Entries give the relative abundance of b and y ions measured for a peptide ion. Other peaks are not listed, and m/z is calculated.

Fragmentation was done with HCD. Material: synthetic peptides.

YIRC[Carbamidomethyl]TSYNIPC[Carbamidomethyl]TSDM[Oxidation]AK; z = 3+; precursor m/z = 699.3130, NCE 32
925.38; 1.00 <y8>
463.19; 0.71 <y8²⁺>
1058.47; 0.64 <b8>
1171.56; 0.17 <b9>
944.43; 0.16 <b7>
668.29; 0.16 <y6>
529.74; 0.14 <b8²⁺>
781.37; 0.13 <b6>
586.28; 0.13 <b9²⁺>
828.32; 0.13 <y7>
365.19; 0.06 <y3>
567.24; 0.06 <y5>
694.33; 0.04 <b5>
480.21; 0.03 <y4>
519.73; 0.02 <y9²⁺>
277.15; 0.02 <b2>
391.19; 0.02 <b6²⁺>
433.26; 0.02 <b3>
472.72; 0.01 <b7²⁺>
147.11; 0.01 <y1>
1038.46; 0.01 <y9>
414.66; 0.01 <y7²⁺>
218.15; 0.01 <y2>

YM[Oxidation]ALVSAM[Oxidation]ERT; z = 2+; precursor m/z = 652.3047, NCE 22
710.31; 1.00 <y6>
993.50; 0.97 <y9>
809.38; 0.75 <y7>
311.11; 0.56 <b2>
382.14; 0.42 <b3>
495.23; 0.40 <b4>
594.30; 0.38 <b5>
922.47; 0.32 <y8>
592.78; 0.16 <b10²⁺>
623.28; 0.15 <y5>
570.77; 0.11 <y10²⁺>
552.24; 0.07 <y4>
405.21; 0.05 <y3>
681.33; 0.04 <b6>
276.17; 0.03 <y2>
752.36; 0.02 <b7>
1028.44; 0.02 <b9>
1140.54; 0.02 <y10>
899.40; 0.02 <b8>
497.26; 0.01 <y9²⁺>

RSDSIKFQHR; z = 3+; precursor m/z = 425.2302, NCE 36
175.12; 1.00 <y1>
587.30; 0.96 <y4>
446.20; 0.93 <b4>
359.17; 0.90 <b3>
440.24; 0.30 <y3>
559.28; 0.30 <b5>
559.29; 0.30 <y9²⁺>
312.18; 0.25 <y2>
715.40; 0.23 <y5>
687.38; 0.09 <b6>

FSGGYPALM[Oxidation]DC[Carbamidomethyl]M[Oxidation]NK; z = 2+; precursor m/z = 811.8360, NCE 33
1111.46; 1.00 <y9>
556.23; 0.82 <y9²⁺>
349.15; 0.49 <b4>
568.22; 0.35 <y4>
235.11; 0.27 <b2>
830.28; 0.27 <y6>
683.25; 0.25 <y5>
943.37; 0.22 <y7>
1014.41; 0.19 <y8>
512.21; 0.17 <b5>
147.11; 0.11 <y1>
408.19; 0.11 <y3>
261.16; 0.10 <y2>
292.13; 0.07 <b3>
637.76; 0.07 <y10²⁺>
1388.56; 0.04 <y12>
472.19; 0.03 <y7²⁺>
1331.54; 0.02 <y11>
793.39; 0.02 <b8>